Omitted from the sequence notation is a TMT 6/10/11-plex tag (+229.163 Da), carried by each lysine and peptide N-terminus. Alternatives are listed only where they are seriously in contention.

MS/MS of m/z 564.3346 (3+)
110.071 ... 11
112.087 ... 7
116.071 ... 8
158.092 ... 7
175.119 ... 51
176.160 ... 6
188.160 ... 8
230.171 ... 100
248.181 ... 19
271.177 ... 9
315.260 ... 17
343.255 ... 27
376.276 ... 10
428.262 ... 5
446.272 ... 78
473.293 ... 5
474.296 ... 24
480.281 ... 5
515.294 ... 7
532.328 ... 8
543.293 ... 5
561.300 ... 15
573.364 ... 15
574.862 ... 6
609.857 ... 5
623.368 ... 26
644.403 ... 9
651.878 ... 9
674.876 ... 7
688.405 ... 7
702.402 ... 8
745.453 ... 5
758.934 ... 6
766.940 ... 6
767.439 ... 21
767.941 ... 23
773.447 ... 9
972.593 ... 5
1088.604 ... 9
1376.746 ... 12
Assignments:
m/z 112.087: imm R-17
m/z 158.092: y1-17
m/z 175.119: y1
m/z 230.171: whole tag
m/z 271.177: y2-17
m/z 315.260: a1
m/z 343.255: b1
m/z 428.262: y4-18
m/z 446.272: y4
m/z 473.293: int KN(deam)
m/z 474.296: b2
m/z 515.294: y7-18^2+
m/z 543.293: y5-18
m/z 561.300: y5
m/z 573.364: b3
m/z 623.368: b7^2+
m/z 644.403: b4
m/z 651.878: b8^2+
m/z 674.876: y10^2+
m/z 702.402: b9^2+
m/z 745.453: a5
m/z 773.447: b5
Best match: LMVAEKN(deam)GTIR
ID confidence: firm
Mods: deamidation on N7
Chemical formula: C68[13C]8H133N17[15N]2O21S
Backbone bonds with an ion: 10 of 10
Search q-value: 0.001
Source protein: Nucleoporin Nup37 (NUP37, Q8NFH4)
Protein positions: 181-191
Species: Homo sapiens
Precursor neutral mass: 1689.982 Da

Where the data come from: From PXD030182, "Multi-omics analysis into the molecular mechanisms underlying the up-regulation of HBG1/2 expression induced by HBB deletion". Biological source: Homo sapiens. Recorded for this sample: strain: HUDEP2; material: cells; mixed conditions: wild type and HBB knockout. Protease: trypsin. The measurements used LTQ Orbitrap as the mass spectrometer and HCD for fragmentation.